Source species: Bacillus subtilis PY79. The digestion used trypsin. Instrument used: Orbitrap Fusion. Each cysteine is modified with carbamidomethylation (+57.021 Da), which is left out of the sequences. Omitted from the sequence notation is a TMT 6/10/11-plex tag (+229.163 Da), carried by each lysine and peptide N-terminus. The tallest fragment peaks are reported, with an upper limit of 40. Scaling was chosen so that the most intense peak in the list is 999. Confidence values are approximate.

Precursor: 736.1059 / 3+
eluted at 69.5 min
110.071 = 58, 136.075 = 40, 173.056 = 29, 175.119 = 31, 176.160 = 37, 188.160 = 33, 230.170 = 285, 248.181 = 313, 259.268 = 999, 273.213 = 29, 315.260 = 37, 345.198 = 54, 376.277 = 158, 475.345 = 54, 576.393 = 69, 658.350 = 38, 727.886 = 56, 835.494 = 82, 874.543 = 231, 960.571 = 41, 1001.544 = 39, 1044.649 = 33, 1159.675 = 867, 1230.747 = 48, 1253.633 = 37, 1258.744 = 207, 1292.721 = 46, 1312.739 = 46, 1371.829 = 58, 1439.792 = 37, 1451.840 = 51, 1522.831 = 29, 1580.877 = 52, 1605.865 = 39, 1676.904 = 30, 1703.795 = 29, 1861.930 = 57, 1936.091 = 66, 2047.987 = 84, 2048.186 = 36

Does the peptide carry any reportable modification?
Yes. To report: deamidation on N4.

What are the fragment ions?
376.277 = y1 +K | 475.345 = y2 +V | 576.393 = y3 +T | 835.494 = y5 +VC | 874.543 = b4 | 1044.649 = b6 +IG | 1159.675 = b7 +D | 1258.744 = b8 +V | 1371.829 = b9 +I | 1230.747 = a8 | 230.170 = whole tag

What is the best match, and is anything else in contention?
{"KTAN(deam)IGDVIVCTVK": 0.95}

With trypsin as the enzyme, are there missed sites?
1, on the C-terminal side of K1.

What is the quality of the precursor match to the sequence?
The deviation from the calculated m/z of 736.1077 is -2.4 ppm.

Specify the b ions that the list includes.
b4, b6, b7, b8 and b9.